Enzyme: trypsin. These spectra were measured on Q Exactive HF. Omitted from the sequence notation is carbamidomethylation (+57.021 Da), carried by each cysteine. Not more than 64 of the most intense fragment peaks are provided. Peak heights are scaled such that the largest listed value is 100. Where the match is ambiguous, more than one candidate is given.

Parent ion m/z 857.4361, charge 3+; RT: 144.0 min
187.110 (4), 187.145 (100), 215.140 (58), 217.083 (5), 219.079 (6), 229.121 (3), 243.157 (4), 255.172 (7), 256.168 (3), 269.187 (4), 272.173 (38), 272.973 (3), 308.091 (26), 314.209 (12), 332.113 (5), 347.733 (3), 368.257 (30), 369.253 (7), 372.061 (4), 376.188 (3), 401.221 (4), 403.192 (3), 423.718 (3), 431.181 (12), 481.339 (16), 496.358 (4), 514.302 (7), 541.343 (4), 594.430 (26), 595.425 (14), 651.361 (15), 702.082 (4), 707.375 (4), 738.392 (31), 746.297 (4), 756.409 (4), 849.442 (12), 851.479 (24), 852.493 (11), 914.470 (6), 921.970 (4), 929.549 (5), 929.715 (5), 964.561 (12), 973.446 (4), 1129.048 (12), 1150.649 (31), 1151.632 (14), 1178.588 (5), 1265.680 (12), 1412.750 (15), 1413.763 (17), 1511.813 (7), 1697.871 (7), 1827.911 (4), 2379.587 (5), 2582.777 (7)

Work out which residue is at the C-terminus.
That is arginine (R).

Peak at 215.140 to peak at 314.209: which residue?
Observed 99.069, residue mass 99.068, matched to valine (V).

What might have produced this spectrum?
TIVSEDVEGEVFDWILSHLEPR
Assignment confidence: 0.99
Other candidates: n/a

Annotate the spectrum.
int. VS 187.110; a2 187.145; b2 215.140; int. SE 217.083; int. VE 229.121; y2 272.173; b3 314.209; int. SED 332.113; int. EVF 376.188; y3 401.221; int. VSED 431.181; y4 514.302; y5 651.361; y6 738.392; y12 2+ 756.409; y14 2+ 849.442; y7 851.479; y8 964.561; y19 2+ 1129.048; y9 1150.649; y20 2+ 1178.588; y10 1265.680; y11 1412.750; y11 iso1 1413.763; y12 1511.813; y14 1697.871

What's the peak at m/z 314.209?
The signal at m/z 314.209 is annotated b3: the first 3 residues (TIV), charge 1+.

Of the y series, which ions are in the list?
y2, y3, y4, y5, y6, y7, y8, y9, y10, y11, y12, y14, y19 and y20.

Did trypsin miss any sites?
The peptide contains none.

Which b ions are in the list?
b2 and b3.